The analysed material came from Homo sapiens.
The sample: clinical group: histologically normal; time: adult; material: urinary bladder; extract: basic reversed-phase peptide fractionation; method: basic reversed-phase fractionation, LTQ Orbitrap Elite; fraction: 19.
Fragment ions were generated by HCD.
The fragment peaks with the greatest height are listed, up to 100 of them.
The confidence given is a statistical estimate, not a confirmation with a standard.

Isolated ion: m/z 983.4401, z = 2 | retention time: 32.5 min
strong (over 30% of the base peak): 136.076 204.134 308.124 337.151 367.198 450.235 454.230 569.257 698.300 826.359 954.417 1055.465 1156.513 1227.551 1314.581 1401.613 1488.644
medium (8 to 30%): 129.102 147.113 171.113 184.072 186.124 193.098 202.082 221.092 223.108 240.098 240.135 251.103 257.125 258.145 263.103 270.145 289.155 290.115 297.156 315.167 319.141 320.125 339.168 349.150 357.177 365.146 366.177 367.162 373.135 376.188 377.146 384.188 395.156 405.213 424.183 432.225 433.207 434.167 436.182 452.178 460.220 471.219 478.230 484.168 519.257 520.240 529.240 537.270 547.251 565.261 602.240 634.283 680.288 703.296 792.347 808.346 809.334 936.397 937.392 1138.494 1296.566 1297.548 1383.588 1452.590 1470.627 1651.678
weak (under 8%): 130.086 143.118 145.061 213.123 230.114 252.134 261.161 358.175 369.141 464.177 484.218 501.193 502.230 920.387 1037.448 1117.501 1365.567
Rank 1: LGSGYSSSATTQQEN[+0.9840]SYGK
Estimated confidence: secure
Calculated monoisotopic mass: 1964.8599 Da
Intensity explained: 75%
Cleavages seen: 17 of 18
Source protein: Synemin (SYNM, O15061)
Residues: 399-417
Protein's organism: Homo sapiens
Fragment assignments: immonium Y 136.076 | y10 1156.513 | y14 1488.644 | a5 450.235 | y12 1314.581 | y2 204.134 | y13 1401.613 | y4 454.230 | y5 569.257 | y9 1055.465 | y11 1227.551 | y6 698.300 | y7 826.359 | y3 367.198 | y8 954.417 | internal SGY 308.124 | y8-NH3 937.392 | b2 171.113 | y7-NH3 809.334 | internal GSGY 365.146 | internal GY-CO 193.098 | b4-H2O 297.156 | b4 315.167 | internal GY 221.092 | y1 147.113 | b6-H2O 547.251 | y2-H2O 186.124 | b3 258.145 | internal GSG-H2O 184.072 | b5-H2O 460.220 | internal YS 251.103 | y14-H2O 1470.627 | y1-H2O 129.102 | b5 478.230 | y7-H2O 808.346 | internal GSG 202.082 | a6 537.270 | y12-H2O 1296.566 | internal SGYS 395.156 | b3-H2O 240.135 | y12-NH3 1297.548 | b7-H2O 634.283 | internal SGY-H2O 290.115 | b9-H2O 792.347 | internal QEN[+0.9840] 373.135 | internal QQ 257.125 | b6 565.261 | internal YS-CO 223.108 | y10-H2O 1138.494 | y6-H2O 680.288 | internal GS 145.061 | y1-NH3 130.086 | internal TQQ 358.175 | internal TQ 230.114 | internal QQEN[+0.9840] 501.193 | y9-H2O 1037.448 | a2 143.118